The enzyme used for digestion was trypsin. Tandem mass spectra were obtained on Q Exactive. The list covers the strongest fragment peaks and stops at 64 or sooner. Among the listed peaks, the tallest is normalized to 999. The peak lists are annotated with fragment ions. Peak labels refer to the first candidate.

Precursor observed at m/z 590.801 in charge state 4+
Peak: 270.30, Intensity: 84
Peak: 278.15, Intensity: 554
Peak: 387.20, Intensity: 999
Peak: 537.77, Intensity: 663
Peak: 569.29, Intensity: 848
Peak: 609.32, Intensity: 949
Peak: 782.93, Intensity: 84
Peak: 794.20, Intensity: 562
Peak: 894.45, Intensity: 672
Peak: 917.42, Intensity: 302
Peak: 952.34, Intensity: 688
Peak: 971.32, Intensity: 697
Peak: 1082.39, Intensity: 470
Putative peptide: no peptide assigned